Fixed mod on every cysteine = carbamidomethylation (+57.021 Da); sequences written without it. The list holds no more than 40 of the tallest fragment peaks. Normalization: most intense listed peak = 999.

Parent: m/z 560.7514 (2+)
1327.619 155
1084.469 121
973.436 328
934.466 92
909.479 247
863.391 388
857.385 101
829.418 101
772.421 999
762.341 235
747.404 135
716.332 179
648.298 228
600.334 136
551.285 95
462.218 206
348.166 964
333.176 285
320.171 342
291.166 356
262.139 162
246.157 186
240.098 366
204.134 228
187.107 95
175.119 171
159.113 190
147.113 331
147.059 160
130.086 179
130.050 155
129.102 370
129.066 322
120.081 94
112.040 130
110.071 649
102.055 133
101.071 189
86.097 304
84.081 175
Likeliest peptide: [Acetyl]-SQTNWEADK
Est. probability: 99%
Next best: none found
Precursor mass error: +4.4 ppm
Explained intensity: 36%
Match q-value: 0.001
Observed mass: 1119.488 Da
Residues whose order the peaks leave open: none
Assignments: 147.113 y1, 262.139 y2, 333.176 y3, 462.218 y4, 648.298 y5, 762.341 y6, 863.391 y7, 130.050 b1, 129.102 y1-H2O, 130.086 y1-NH3, 973.436 y8-H2O, 240.098 b2-H2O, 102.055 a1, 84.081 Imm-K-NH3, 101.071 Imm-Q

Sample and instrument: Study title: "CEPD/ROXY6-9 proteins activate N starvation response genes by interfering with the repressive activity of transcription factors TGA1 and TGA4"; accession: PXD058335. Derived from Arabidopsis thaliana. Conditions of this sample: strain: Col-0; material: root; treatment: biotin 150 µM, 1 h; extract: streptavidin pull-down of biotinylated proteins. Proteolysis: trypsin. Measured on Q Exactive HF. Peaks come from MaxQuant's processed lists, in which most multiply charged fragments are given as 1+.